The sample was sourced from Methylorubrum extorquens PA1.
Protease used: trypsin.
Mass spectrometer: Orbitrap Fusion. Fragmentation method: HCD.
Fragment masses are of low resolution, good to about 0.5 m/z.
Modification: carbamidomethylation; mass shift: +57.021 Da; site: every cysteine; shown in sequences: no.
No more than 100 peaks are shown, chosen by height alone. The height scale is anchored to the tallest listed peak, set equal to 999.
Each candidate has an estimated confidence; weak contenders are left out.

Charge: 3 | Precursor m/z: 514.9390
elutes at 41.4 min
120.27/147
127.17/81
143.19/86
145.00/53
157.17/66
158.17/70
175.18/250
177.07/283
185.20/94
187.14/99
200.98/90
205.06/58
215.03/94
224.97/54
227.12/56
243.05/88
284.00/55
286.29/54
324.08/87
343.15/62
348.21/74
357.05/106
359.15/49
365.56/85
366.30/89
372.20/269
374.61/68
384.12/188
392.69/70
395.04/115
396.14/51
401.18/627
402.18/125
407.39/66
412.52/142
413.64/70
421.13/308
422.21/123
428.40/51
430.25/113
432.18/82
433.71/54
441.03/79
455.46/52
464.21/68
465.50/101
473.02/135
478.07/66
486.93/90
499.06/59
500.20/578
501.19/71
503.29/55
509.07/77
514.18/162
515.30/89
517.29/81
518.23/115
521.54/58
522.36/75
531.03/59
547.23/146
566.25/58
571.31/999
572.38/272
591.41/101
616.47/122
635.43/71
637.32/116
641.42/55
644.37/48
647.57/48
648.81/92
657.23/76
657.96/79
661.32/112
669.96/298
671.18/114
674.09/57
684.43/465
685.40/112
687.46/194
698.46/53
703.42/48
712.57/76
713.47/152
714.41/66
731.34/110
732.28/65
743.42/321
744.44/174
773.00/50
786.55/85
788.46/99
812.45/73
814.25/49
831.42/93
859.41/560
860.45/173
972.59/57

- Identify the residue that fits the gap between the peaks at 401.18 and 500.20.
  The two peaks differ by 99.02; this matches valine (V), residue mass 99.07.

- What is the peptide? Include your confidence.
  GFARDPSQIAVPER - 99%

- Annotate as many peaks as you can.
  175.18  y1+
177.07  a2+
205.06  b2+
366.30  b7++
401.18  y3+
402.18  y3+ isotope
421.13  b8-H2O++
430.25  b8++
432.18  b4+
486.93  b9++
500.20  y4+
501.19  y4+ isotope
522.36  b10++
547.23  b5+
571.31  y5+
572.38  y5+ isotope
644.37  b6+
669.96  y12++
684.43  y6+
685.40  y6+ isotope
731.34  b7+
732.28  b7+ isotope
743.42  y13++
812.45  y7+
859.41  b8+
860.45  b8+ isotope
972.59  b9+

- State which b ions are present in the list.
  b2, b4, b5, b6, b7, b8, b9 and b10.

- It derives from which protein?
  Ribonuclease D (rnd, A0A2N9AQ72), residues 283 to 296.

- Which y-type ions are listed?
  y1, y3, y4, y5, y6, y7, y12 and y13.